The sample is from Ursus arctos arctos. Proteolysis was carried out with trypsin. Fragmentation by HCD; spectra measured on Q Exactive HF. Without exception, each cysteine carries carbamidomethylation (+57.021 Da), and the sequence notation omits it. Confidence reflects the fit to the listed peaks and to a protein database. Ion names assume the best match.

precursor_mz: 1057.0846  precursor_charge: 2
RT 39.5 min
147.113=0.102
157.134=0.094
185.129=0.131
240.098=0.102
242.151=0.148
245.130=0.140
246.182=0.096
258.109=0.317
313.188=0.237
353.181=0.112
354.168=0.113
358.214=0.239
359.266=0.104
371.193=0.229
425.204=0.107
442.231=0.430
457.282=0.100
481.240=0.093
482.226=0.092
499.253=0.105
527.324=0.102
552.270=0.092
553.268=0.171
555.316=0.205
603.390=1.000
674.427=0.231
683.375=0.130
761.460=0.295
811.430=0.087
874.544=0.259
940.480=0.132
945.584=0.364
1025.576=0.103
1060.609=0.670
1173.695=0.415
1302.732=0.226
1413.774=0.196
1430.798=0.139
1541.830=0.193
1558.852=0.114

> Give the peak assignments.
147.113: y1; 246.182: y2; 359.266: y3; 603.390: y5; 674.427: y6; 761.460: y7; 874.544: y8; 945.584: y9; 1060.609: y10; 1173.695: y11; 1302.732: y12; 1430.798: y13; 1558.852: y14; 185.129: b2; 313.188: b3; 442.231: b4; 555.316: b5; 683.375: b6; 811.430: b7; 940.480: b8; 1413.774: y13-NH3; 1541.830: y14-NH3; 425.204: b4-NH3; 157.134: a2; 527.324: a5; 240.098: internal-QE-H2O; 242.151: internal-LQ; 245.130: internal-PF; 258.109: internal-QE; 353.181: internal-LQE-H2O; 358.214: internal-PFL; 371.193: internal-LQE; 457.282: internal-PFLV; 499.253: internal-QELQ

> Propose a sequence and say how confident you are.
ALQELQQELN[+0.9840]ALSAPFLVK (confidence 0.99)

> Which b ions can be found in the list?
b2, b3, b4, b5, b6, b7 and b8.

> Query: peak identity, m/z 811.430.
m/z 811.430 corresponds to b7, i.e. the first 7 residues (ALQELQQ), charge 1+.

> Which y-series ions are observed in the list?
y1, y2, y3, y5, y6, y7, y8, y9, y10, y11, y12, y13 and y14.

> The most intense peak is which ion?
The peak at m/z 603.390 comes from y5, that is, the last 5 residues (PFLVK), charge 1+.